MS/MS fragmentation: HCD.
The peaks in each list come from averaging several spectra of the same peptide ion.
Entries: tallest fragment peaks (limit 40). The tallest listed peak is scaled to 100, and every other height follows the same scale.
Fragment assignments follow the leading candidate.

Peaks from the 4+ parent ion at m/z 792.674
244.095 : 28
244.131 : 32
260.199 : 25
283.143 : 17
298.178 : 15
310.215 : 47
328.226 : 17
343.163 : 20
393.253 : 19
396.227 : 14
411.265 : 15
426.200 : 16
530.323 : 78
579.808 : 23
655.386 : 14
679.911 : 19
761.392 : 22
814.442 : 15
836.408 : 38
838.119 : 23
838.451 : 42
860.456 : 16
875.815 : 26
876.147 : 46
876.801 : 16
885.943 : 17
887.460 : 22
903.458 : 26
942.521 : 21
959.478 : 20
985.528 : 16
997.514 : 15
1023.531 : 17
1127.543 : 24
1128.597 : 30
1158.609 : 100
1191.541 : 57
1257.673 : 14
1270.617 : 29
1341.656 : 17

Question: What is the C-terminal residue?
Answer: Lysine (K)

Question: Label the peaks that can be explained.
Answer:
260.199 → y2+ +LK
761.392 → y6+
860.456 → y7+ +V
997.514 → y8+ +H
1270.617 → y11+ +GTD
1341.656 → y12+ +A
836.408 → y16++
885.943 → y17++ +V
959.478 → y18++ +F
1023.531 → y19++ +K
1128.597 → y21++ +PI
814.442 → y23+++ +GK
838.119 → y24+++ +A
875.815 → y25+++ +L
942.521 → y27+++ +SL
985.528 → y28+++ +E
343.163 → b3+ +VNE
244.131 → int ATA
838.451 → y24+++ iso1
876.147 → y25+++ iso1

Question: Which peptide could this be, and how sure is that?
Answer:
1. VNESLLAGKPIKFVGTATAGTDHVDEAWLK | almost certain, 99%

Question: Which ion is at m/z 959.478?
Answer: m/z 959.478 is labelled y18++, which refers to the last 18 residues (FVGTATAGTDHVDEAWLK), charge 2+.